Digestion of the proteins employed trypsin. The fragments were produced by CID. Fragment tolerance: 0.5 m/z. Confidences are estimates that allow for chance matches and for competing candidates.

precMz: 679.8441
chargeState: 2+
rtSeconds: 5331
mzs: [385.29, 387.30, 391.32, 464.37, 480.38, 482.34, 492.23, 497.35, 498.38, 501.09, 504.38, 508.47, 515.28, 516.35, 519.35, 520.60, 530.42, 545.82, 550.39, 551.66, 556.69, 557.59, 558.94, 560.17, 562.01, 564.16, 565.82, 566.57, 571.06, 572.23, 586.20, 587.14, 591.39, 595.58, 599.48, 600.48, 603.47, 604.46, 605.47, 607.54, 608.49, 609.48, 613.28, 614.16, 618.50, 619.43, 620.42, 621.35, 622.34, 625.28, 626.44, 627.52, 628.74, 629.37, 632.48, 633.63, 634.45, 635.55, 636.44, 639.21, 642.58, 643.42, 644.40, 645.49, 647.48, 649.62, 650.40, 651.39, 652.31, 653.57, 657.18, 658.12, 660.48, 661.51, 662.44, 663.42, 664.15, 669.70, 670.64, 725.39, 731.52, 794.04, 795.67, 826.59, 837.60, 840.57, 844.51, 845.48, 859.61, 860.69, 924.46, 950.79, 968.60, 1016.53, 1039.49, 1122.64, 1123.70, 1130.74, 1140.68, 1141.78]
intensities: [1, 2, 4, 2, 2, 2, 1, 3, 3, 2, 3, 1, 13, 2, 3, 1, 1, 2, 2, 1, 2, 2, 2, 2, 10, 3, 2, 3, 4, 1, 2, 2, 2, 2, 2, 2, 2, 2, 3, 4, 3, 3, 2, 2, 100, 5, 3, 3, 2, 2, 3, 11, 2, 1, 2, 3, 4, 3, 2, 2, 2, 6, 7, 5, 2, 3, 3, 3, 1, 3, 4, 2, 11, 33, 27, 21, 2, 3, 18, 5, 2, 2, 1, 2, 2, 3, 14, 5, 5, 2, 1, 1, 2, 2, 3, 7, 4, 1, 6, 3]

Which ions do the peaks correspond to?
y4: 391.32
y5 +Q: 519.35
y6 +D: 634.45
y8 +PL: 844.51
b5: 515.28
b7 +PL: 725.39
b8 +D: 840.57
b9 +Q: 968.60
b10 +A: 1039.49
b11 +T: 1140.68
y8-H2O: 826.59
b5-H2O: 497.35
b11-H2O: 1122.64
precursor-H2O^2+: 670.64
b5 13C: 516.35
y8 13C: 845.48
b11 13C: 1141.78

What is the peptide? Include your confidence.
1. LGTDQPLDQATIS	99%

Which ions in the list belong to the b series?
b5, b7, b8, b9, b10 and b11.

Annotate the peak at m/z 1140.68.
What appears at m/z 1140.68 is b11, namely the first 11 residues (LGTDQPLDQAT), charge 1+.